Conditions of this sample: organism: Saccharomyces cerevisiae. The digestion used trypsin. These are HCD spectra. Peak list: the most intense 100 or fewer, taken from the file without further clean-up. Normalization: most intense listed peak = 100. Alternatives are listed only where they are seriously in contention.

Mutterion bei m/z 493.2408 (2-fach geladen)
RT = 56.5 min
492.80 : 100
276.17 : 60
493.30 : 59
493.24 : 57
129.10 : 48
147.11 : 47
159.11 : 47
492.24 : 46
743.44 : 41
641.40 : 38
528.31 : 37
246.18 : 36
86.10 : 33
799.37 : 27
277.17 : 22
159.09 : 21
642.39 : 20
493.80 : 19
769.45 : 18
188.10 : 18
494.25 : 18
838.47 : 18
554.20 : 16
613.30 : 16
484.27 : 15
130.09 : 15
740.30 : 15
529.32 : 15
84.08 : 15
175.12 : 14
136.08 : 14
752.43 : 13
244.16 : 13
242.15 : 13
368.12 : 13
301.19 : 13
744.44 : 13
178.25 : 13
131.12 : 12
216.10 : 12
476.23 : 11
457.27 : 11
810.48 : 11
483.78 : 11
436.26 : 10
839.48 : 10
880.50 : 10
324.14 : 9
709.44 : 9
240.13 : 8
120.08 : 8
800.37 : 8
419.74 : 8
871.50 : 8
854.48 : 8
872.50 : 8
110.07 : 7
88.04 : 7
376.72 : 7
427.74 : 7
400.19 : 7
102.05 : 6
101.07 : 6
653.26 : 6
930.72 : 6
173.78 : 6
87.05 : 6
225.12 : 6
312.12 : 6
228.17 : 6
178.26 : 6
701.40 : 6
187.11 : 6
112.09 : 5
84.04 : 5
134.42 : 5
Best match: SVWHDDVK (confidence 99%)
Modified residues: none
Chemical formula: C44H64N12O14
Error: +0.6 ppm
Backbone bonds with an ion: 5 of 7
Explained peaks:
mz,ion
84.08,imm K-NH3
88.04,imm D
110.07,imm H
129.10,y1-H2O
130.09,y1-NH3
147.11,y1
159.09,imm W
159.11,a2
187.11,b2
228.17,y2-H2O
246.18,y2
368.12,internal-HDD
400.19,y6++
476.23,y4
493.24,prec++
554.20,internal-WHDD
613.30,y5
740.30,b6
799.37,y6
800.37,y6 iso1
Probably co-isolated: NTQLAGVGPK/2 at m/z 492.78, with b2 216.10, y2 244.16, y3 301.19, y5 457.27, y6 528.31, y7 641.40, y8 769.45